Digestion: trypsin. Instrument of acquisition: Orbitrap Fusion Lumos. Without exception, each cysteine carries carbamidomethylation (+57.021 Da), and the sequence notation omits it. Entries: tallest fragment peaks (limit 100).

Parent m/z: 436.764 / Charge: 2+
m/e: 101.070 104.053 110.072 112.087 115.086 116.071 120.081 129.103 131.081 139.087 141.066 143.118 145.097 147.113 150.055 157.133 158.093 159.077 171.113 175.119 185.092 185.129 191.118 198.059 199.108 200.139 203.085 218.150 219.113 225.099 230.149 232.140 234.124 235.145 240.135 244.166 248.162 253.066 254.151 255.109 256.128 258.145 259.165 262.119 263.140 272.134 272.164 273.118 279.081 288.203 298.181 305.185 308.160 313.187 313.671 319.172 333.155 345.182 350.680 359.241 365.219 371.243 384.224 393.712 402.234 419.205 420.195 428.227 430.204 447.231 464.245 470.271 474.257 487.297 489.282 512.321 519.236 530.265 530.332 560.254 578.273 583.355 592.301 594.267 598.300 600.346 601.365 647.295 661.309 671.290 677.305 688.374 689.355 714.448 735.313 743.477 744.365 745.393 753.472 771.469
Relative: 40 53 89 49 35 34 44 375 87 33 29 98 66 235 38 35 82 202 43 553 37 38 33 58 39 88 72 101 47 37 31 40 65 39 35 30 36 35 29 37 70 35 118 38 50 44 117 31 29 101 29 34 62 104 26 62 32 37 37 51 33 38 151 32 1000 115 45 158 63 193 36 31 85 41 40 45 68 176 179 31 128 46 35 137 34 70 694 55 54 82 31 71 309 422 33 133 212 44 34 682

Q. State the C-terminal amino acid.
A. The residue is lysine (K).

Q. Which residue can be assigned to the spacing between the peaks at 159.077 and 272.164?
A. The peaks are 113.087 apart, matching leucine or isoleucine (L/I) with residue mass 113.084.

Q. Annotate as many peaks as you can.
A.
y1-18: 129.103
a2: 131.081
b2-18: 141.066
int. GL-28: 143.118
y1: 147.113
int. LA-28: 157.133
b2: 159.077
int. GL: 171.113
int. LA: 185.129
int. AK: 200.139
y2-18: 230.149
a3: 244.166
y2: 248.162
b3-18: 254.151
int. PGT: 256.128
b3: 272.164
y3: 305.185
b7^2+: 313.187
y4-18: 384.224
y4: 402.234
y5-18: 512.321
y5: 530.332
y6-18: 583.355
y6: 601.365
y7: 714.448
y8-18: 753.472
y8: 771.469

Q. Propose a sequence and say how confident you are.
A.
#1 TGLAKPGTK - 0.99